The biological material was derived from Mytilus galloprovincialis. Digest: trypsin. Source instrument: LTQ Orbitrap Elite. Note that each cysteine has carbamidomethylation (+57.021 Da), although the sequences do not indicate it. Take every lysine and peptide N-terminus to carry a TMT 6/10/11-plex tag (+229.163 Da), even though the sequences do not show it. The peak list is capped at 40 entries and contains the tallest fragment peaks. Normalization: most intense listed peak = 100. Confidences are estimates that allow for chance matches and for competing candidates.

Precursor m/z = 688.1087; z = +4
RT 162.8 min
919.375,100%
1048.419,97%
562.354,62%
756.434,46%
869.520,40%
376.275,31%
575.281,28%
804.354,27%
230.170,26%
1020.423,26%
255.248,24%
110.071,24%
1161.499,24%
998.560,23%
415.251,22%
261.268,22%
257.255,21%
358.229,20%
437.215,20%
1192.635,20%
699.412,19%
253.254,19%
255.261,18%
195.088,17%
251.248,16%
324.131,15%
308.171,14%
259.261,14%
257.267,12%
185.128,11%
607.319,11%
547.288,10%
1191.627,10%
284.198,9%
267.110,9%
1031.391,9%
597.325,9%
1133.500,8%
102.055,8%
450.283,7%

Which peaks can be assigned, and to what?
* 376.28 = y1
* 562.35 = y2
* 699.41 = y3
* 756.43 = y4
* 869.52 = y5
* 998.56 = y6
* 1192.64 = y8
* 358.23 = b1
* 415.25 = b2
* 575.28 = b3
* 804.35 = b5
* 919.38 = b6
* 1048.42 = b7
* 1161.50 = b8
* 1031.39 = b7-17
* 547.29 = a3
* 1020.42 = a7
* 185.13 = internal-LA
* 195.09 = internal-GH
* 267.11 = internal-HE
* 284.20 = internal-LAV
* 308.17 = internal-LGH
* 324.13 = internal-GHE
* 437.22 = internal-LGHE
* 102.06 = imm. E
* 110.07 = imm. H
* 230.17 = tag ion

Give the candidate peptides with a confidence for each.
QGCNDDEILAVLGHELGHWK (confidence 99%)

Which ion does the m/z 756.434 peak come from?
Identity of m/z 756.434: y4 - the last 4 residues (GHWK), charge 1+.

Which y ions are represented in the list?
y1, y2, y3, y4, y5, y6 and y8.

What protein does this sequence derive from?
CAAX prenyl protease (MGAL_10B018540, A0A8B6HNI8), residues 278 to 297.

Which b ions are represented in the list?
b1, b2, b3, b5, b6, b7 and b8.